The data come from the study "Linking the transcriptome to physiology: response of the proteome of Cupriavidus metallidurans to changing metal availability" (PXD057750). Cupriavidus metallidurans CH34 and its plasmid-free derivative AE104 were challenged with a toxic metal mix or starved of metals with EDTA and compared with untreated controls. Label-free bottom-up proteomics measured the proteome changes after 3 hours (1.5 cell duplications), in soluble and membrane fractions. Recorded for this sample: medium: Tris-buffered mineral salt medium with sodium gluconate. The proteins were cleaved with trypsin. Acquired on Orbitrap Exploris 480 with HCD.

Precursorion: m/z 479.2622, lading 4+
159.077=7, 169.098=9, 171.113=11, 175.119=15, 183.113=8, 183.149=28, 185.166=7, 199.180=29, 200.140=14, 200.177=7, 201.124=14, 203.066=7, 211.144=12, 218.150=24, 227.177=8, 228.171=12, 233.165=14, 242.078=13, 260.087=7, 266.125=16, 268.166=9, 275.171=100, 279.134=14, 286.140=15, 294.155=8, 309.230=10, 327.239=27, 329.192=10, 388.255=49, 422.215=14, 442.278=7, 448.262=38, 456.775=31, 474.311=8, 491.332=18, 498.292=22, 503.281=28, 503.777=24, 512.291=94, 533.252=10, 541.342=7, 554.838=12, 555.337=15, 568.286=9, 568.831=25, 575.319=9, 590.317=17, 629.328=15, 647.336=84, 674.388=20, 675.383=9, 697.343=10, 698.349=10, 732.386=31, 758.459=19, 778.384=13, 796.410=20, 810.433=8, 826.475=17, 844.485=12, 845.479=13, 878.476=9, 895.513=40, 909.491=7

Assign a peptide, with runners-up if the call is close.
KVVFQGVHQLMGSDIGAK
Estimated confidence: 99%

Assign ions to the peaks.
171.113,int IG
200.140,y2-H2O
200.177,a2
201.124,y2-NH3
203.066,int SD
211.144,b2-NH3
218.150,y2
228.171,b2
242.078,int GSD-H2O
260.087,int GSD
266.125,int HQ
275.171,y3
286.140,int DIG
294.155,int GVH
309.230,b3-H2O
327.239,b3
388.255,y4
422.215,int QGVH
448.262,b8^2
474.311,b4
503.281,y5
503.777,b9-NH3^2
512.291,b9^2
568.831,b10^2
590.317,y6
629.328,y7-H2O
647.336,y7
758.459,b7
778.384,y8
878.476,b8-NH3
895.513,b8